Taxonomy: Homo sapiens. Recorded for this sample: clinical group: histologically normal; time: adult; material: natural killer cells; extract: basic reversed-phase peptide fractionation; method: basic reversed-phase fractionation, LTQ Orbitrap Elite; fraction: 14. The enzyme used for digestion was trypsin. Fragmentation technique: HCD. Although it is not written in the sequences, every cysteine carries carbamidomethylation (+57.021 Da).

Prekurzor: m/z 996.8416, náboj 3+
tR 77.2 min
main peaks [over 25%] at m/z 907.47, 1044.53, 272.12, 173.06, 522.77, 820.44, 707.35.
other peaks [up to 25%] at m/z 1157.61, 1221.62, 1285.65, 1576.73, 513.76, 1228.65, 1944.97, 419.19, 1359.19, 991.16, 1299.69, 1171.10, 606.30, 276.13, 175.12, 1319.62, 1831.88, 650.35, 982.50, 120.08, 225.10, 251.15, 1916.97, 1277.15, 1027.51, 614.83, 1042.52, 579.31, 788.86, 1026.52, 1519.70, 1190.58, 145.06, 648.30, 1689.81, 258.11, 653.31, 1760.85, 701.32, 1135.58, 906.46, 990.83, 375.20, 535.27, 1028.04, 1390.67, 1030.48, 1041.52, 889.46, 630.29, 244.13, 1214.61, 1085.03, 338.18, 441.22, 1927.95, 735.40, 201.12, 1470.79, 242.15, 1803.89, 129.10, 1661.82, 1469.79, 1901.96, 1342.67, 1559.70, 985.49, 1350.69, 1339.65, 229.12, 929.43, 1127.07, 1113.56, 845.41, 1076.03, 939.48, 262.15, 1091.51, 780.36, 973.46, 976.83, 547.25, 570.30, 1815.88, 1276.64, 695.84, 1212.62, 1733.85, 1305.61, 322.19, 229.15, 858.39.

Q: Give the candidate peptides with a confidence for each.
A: [+43.0058]-EVFQTASERVEAEGLAALHSLTACLSR
ID confidence: firm, 99%
Other candidates: none

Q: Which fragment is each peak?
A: F immonium = 120.08, a1 = 145.06, b1 = 173.06, y1 = 175.12, internal-SL = 201.12, internal-HS = 225.10, internal-VE = 229.12, internal-GLA = 242.15, a2 = 244.13, internal-LH = 251.15, internal-AEG = 258.11, y2 = 262.15, b2 = 272.12, internal-FQ = 276.13, internal-ALH = 322.19, internal-LHS = 338.18, internal-VFQ = 375.20, b3 = 419.19, y9-H2O²⁺ = 513.76, y9²⁺ = 522.77, y4 = 535.27, b4 = 547.25, y10-H2O²⁺ = 570.30, y10²⁺ = 579.31, y5 = 606.30, y11²⁺ = 614.83, b5-H2O = 630.29, b5 = 648.30, y12²⁺ = 650.35, b12²⁺ = 695.84, b6-H2O = 701.32, y6 = 707.35, y14²⁺ = 735.40, b14-NH3²⁺ = 780.36, b14²⁺ = 788.86, y7 = 820.44, b15²⁺ = 845.41, y8-H2O = 889.46, y25³⁺ = 906.46, y8 = 907.47, y26³⁺ = 939.48, precursor-H2O³⁺ = 990.83, precursor-NH3³⁺ = 991.16, y9-H2O = 1026.52, y9-NH3 = 1027.51, b19²⁺ = 1041.52, y9 = 1044.53, b20-H2O²⁺ = 1076.03, b20²⁺ = 1085.03, b9 = 1091.51, y21-NH3²⁺ = 1127.07, y21²⁺ = 1135.58, y10 = 1157.61, y22²⁺ = 1171.10, b10 = 1190.58, y23-H2O²⁺ = 1212.62, y23²⁺ = 1221.62, y11 = 1228.65, y24-H2O²⁺ = 1276.64, y24-NH3²⁺ = 1277.15, y24²⁺ = 1285.65, y12 = 1299.69, b11 = 1319.62, y25-NH3²⁺ = 1350.69, y25²⁺ = 1359.19, b12 = 1390.67, y14 = 1469.79, y14+i = 1470.79, b13 = 1519.70, b14-NH3 = 1559.70, b14 = 1576.73, a15 = 1661.82, b15 = 1689.81, b16 = 1760.85, a17 = 1803.89, b17 = 1831.88, a18 = 1916.97, b18-NH3 = 1927.95, b18 = 1944.97